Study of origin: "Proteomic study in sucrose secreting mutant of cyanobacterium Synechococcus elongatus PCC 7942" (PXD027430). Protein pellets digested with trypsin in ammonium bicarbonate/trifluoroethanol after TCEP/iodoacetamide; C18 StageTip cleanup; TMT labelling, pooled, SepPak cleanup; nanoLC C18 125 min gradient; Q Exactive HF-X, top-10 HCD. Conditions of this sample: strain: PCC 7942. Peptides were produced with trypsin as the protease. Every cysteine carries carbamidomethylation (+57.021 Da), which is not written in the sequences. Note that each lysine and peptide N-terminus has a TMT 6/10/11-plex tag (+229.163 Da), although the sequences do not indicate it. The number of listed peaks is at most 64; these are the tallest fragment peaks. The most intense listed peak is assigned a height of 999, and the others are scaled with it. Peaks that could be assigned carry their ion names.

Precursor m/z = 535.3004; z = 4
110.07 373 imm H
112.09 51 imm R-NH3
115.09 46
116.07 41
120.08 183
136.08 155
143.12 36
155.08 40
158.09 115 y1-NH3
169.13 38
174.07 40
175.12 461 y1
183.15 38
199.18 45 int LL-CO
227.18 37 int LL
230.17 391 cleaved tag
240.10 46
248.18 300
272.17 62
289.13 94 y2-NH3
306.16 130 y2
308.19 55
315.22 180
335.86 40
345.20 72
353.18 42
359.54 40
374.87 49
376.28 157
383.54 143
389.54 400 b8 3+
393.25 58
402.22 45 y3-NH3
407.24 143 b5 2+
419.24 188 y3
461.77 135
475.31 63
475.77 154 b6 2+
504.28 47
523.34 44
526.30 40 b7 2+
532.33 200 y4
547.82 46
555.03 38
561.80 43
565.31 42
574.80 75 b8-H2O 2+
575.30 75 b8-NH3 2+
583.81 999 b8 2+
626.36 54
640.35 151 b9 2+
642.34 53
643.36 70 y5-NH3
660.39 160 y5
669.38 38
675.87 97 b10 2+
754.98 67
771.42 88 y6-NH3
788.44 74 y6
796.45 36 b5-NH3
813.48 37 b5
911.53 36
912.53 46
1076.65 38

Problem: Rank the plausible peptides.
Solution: GREIQHTDLAQQLLMR (confident, 99%)

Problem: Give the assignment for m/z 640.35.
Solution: m/z 640.35 is b9 2+: the first 9 residues (GREIQHTDL), charge 2+.

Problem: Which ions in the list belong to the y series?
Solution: y1, y2, y3, y4, y5 and y6.

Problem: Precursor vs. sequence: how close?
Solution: Error +4.5 ppm vs. calculated m/z 535.2980.